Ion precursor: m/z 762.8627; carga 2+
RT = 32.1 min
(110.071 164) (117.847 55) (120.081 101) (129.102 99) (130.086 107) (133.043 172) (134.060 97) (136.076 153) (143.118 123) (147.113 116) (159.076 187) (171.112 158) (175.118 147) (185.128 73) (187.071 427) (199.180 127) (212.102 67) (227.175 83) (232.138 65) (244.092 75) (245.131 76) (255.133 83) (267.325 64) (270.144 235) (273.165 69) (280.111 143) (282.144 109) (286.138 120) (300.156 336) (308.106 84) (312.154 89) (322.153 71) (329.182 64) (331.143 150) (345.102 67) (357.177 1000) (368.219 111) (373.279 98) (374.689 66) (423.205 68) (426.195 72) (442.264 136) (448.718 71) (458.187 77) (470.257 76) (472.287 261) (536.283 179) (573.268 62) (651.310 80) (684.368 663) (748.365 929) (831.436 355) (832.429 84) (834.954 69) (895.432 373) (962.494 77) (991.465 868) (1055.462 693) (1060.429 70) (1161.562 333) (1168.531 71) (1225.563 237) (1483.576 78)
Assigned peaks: 120.081 Imm-F | 133.043 Imm-C(cam) | 143.118 internal-LG-CO | 159.076 a2 | 171.112 internal-LG | 175.118 y1 | 185.128 internal-AL | 187.071 b2 | 280.111 internal-C(+57.02)F-CO | 282.144 b3-H2O | 300.156 b3 | 308.106 internal-C(+57.02)F | 322.153 y2 | 329.182 a4 | 331.143 internal-GIC(+57.02) | 357.177 b4 | 374.689 y6^2 | 423.205 y3 | 442.264 a5 | 470.257 b5 | 472.287 y4-CH4SO | 536.283 y4 | 651.310 y5 | 684.368 y6-CH4SO | 748.365 y6 | 831.436 y7-CH4SO | 895.432 y7 | 991.465 y8-CH4SO | 1055.462 y8 | 1161.562 y10-CH4SO | 1168.531 y9 | 1225.563 y10
Possible identities:
1. DALGIC(+57.02)FPDLTM(+15.99)R | 0.99
Modified residues: carbamidomethylation on C6 and oxidation on M12 | Formula: C65H105N17O21S2 | Calculated monoisotopic mass: 1523.7112 Da | Cleavages seen: 11 of 12 | Protein: Glycerophosphodiester phosphodiesterase GDPDL3 (GDPDL3, Q9SZ11) | Residues: 86-98 | Neutral mass: 1523.711 Da | Order not fixed by the main ion series: D1-A2

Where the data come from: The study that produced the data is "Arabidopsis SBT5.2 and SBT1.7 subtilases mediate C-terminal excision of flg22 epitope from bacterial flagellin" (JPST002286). Recorded for this sample: organism: Arabidopsis thaliana; strain: Columbia; material: native 2D gel piece of submerged culture medium; genotype: wild type; medium: B5 liquid medium with 1% sucrose; extract: in-gel Lys-C/trypsin digest. Protease used: trypsin. Fragmentation was carried out by HCD, with Q Exactive as the instrument.